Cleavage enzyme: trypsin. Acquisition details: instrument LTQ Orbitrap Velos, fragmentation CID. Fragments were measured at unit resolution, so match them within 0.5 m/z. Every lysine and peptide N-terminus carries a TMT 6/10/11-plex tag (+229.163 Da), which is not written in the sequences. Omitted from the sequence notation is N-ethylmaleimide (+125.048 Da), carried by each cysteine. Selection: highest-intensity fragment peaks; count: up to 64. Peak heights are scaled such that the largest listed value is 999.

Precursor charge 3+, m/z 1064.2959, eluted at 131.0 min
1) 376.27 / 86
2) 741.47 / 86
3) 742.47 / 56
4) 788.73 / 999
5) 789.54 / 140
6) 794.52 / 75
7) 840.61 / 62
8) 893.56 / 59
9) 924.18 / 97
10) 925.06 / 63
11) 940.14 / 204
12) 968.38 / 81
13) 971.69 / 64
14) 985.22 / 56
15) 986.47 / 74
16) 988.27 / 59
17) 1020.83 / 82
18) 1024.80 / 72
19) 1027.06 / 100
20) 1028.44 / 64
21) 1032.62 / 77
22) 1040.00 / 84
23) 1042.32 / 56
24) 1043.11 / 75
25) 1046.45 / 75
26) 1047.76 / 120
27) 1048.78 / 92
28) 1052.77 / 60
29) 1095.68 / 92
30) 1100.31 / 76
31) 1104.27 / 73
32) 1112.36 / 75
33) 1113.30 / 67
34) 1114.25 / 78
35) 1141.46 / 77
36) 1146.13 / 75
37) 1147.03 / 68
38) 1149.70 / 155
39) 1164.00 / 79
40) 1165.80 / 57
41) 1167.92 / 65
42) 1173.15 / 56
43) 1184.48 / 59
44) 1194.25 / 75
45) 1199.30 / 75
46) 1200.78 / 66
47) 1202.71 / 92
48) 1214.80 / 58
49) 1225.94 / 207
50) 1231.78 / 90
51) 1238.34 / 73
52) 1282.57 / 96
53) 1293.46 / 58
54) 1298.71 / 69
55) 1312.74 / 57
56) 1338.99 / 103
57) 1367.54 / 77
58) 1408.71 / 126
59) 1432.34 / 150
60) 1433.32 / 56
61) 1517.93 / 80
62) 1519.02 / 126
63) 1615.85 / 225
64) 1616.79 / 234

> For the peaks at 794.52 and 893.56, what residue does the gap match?
Difference 99.04, in line with valine (V) (residue mass 99.07).

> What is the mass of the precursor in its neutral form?
It comes to 3189.866 Da, via (m/z − 1.00728) × 3.

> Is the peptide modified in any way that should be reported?
No, none.

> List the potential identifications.
1. VSVLIVQQTDTSDPEKVVSAFLK, firm, 99%

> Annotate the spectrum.
y1+ (376.27) | b5+ (741.47) | y10++ (788.73) | y5+ (794.52) | b6+ (840.61) | y6+ (893.56) | y13++ (940.14) | b7+ (968.38) | b16++ (1100.31) | y16++ (1112.36) | b17++ (1149.70) | b18++ (1199.30) | y18++ (1225.94) | y19++ (1282.57) | b10+ (1312.74) | y20++ (1338.99) | b22++ (1408.71) | b13+ (1615.85) | b13+ iso1 (1616.79)

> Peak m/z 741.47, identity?
The peak at m/z 741.47 comes from b5+, that is, the first 5 residues (VSVLI), charge 1+.